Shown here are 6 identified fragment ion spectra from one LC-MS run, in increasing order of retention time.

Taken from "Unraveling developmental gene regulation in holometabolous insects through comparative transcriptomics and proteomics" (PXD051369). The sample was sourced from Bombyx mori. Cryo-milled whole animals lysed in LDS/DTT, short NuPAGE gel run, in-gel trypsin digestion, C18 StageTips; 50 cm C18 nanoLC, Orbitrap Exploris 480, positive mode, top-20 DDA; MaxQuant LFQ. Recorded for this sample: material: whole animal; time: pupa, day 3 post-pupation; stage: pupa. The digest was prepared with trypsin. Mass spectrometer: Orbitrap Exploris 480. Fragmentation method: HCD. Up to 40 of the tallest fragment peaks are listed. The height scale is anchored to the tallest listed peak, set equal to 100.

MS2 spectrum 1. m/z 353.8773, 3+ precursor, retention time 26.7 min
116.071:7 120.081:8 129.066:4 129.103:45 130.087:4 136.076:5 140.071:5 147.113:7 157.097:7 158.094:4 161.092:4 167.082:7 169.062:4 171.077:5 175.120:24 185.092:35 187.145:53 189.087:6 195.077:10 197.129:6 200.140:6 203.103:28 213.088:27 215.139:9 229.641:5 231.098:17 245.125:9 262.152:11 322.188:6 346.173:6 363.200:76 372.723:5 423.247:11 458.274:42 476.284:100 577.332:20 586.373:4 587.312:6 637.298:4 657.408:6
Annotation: 158.094 y1-NH3, 175.120 y1, 187.145 a2, 197.129 b2-H2O, 215.139 b2, 229.641 y4++, 245.125 y2-NH3, 262.152 y2, 372.723 y7++, 423.247 y8++, 458.274 y4, 586.373 y5, 657.408 y6
ID: TLTSAKPVSR (0.99)
Formula: C45H82N14O15; Intensity explained: 29%; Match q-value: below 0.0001

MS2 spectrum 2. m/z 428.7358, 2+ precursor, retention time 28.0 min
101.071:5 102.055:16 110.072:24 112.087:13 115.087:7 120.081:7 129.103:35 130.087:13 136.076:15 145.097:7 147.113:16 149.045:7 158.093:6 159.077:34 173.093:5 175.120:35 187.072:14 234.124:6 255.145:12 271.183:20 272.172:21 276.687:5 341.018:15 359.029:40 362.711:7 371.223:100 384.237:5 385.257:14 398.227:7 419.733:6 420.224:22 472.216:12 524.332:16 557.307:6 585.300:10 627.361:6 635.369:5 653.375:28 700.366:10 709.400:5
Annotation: 102.055 E immonium, 112.087 R-NH3 immonium, 158.093 y1-NH3, 159.077 a2, 175.120 y1, 187.072 b2, 255.145 y2-NH3, 271.183 y4++, 272.172 y2, 362.711 y6-NH3++, 371.223 y6++, 385.257 y3, 419.733 parent-H2O++, 420.224 parent-NH3++, 472.216 b4, 524.332 y4-NH3, 557.307 a5, 585.300 b5, 653.375 y5-NH3
ID: DAERLPR (0.99)
Formula: C35H61N13O12; Intensity explained: 62%; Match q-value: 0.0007

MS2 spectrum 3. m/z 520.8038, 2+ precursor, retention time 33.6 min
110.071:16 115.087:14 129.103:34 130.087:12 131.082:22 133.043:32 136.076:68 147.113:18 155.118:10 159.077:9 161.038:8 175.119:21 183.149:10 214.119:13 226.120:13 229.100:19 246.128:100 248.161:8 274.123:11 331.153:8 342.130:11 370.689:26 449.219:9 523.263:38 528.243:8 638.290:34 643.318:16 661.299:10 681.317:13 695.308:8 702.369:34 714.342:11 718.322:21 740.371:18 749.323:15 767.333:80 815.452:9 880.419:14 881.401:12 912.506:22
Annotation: 129.103 y1-H2O, 130.087 y1-NH3, 147.113 y1, 248.161 y2, 702.369 y6, 815.452 y7, 912.506 y8
ID: KPLPEEVTK (0.90)
Formula: C47H81N11O15; Intensity explained: 16%; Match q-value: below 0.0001
Apparently also in the isolation window: C[Carbamidomethyl]LEDGQYR [z=2] - 175.119 y1, 274.123 b2, 523.263 y4, 638.290 y5, 767.333 y6, 880.419 y7

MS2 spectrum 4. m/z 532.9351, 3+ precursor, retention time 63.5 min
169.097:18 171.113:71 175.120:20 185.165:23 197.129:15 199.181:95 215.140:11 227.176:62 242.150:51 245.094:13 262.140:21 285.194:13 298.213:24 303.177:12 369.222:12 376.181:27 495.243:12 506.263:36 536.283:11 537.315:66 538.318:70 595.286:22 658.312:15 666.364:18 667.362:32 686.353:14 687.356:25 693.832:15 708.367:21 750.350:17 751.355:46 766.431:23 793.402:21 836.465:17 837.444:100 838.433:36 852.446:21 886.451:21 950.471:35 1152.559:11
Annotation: 175.120 y1, 495.243 y12+++, 536.283 y4, 658.312 y10++, 693.832 y11++, 1152.559 y9
ID: LPAYTEEEKDFVR (0.90)
Formula: C72H109N17O24; Intensity explained: 7%; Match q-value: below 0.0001

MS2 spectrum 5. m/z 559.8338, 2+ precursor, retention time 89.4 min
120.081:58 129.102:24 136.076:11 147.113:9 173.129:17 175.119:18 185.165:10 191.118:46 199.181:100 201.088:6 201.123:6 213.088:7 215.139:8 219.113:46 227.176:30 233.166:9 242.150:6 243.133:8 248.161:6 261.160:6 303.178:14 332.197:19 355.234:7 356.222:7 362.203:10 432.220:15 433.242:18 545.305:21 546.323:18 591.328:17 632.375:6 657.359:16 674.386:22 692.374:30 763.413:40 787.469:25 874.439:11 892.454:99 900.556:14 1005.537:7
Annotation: 120.081 F immonium, 129.102 y1-H2O, 147.113 y1, 191.118 a2, 219.113 b2, 248.161 y2, 332.197 b3, 355.234 internal LIQ, 362.203 y3, 433.242 y4, 546.323 y5, 657.359 y6-NH3, 674.386 y6, 787.469 y7, 900.556 y8
ID: AFLIQLANTK (0.99)
Formula: C52H87N13O14; Intensity explained: 40%; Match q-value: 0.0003

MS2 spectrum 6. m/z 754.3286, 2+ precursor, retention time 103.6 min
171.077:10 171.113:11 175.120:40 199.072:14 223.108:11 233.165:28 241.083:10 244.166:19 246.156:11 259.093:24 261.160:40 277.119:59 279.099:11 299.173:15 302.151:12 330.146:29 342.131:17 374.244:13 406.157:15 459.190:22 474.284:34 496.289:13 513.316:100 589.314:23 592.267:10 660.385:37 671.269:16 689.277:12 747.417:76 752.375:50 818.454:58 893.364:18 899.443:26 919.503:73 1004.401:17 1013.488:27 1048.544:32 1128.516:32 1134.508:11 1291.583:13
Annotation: 175.120 y1, 199.072 b2-H2O, 474.284 y3, 589.314 y4, 752.375 y5, 899.443 y6, 1013.488 y7, 1128.516 y8, 1291.583 y9
ID: ESYDNFYDWIR (0.99)
Formula: C70H90N16O22; Intensity explained: 24%; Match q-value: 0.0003